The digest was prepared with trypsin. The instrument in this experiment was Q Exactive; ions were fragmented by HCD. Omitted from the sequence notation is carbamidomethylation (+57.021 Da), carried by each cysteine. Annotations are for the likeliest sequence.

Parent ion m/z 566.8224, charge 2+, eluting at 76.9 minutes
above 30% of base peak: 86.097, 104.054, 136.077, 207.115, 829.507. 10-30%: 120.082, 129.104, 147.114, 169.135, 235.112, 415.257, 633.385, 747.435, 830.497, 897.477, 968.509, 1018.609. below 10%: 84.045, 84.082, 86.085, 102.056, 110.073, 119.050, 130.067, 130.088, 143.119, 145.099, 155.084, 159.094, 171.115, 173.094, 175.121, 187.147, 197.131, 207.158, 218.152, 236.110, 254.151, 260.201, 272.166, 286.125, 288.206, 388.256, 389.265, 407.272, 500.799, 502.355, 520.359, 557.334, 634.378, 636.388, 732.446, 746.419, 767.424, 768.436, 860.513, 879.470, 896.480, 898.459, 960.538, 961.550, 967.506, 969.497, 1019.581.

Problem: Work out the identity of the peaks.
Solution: [(175.12, "y1 +R"), (288.21, "y2 +I"), (633.39, "y5 +TML"), (732.45, "y6 +V"), (829.51, "y7 +P"), (415.26, "y7²⁺"), (960.54, "y8 +M"), (173.09, "b2 +AT"), (155.08, "b2-H2O"), (286.13, "b3-H2O"), (145.10, "a2"), (86.10, "immonium L/I"), (104.05, "immonium M"), (961.55, "y8+i")]

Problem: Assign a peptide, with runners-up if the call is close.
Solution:
  ATMPVTMLIR | secure

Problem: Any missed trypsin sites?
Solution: There are none.